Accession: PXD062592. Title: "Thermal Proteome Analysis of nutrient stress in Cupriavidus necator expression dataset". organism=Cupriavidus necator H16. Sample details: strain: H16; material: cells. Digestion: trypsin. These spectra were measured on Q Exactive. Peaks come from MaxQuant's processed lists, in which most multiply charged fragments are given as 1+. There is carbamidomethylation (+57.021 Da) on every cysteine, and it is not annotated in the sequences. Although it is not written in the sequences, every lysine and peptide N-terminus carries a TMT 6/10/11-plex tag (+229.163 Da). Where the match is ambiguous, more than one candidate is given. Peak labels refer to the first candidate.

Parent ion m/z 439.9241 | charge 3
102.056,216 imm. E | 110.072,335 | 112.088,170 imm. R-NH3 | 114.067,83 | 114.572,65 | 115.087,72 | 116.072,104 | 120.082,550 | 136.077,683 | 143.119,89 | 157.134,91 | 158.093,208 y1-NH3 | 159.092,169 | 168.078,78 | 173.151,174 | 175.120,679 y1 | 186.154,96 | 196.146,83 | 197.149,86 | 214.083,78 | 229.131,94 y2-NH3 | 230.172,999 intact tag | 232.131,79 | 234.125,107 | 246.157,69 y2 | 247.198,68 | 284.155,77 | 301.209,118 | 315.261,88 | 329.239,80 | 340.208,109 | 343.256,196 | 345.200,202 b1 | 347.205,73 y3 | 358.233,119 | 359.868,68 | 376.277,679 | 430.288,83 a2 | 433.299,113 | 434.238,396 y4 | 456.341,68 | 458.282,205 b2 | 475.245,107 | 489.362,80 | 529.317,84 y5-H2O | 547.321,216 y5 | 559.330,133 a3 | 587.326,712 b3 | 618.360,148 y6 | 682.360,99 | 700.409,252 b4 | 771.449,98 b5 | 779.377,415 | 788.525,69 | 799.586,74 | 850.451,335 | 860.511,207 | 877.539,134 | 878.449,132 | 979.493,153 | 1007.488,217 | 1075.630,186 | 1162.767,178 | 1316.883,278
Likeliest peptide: DLELALSTAR
Confidence: 99%
Other candidates: none in contention
Elemental formula: C54[13C]4H101N14[15N]O19
Theoretical neutral mass: 1316.7503 Da
Precursor mass error: +0.2 ppm
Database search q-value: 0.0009